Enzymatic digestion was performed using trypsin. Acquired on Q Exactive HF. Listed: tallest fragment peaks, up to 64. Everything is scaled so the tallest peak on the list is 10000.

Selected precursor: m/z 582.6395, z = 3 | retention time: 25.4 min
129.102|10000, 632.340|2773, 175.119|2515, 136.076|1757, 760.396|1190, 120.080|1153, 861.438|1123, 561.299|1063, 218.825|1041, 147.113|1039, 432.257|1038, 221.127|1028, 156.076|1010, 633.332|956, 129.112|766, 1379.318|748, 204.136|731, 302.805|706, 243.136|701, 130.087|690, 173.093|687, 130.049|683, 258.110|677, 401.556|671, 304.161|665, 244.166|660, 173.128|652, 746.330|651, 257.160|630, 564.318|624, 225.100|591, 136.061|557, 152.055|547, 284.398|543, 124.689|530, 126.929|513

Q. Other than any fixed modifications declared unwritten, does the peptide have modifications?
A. No modification to report.

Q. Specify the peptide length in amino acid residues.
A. The peptide is 14 residues long.

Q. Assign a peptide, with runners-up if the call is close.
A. KKQEELETQAEKER - 0.99

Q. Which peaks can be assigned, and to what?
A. b2^2 129.10 | Imm-R 129.11 | y1 175.12 | EL internal 243.14 | KQ internal 257.16 | QE internal 258.11 | y2 304.16 | y3 432.26 | y4 561.30 | y5 632.34 | y6 760.40 | y7 861.44

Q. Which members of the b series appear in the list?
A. b2.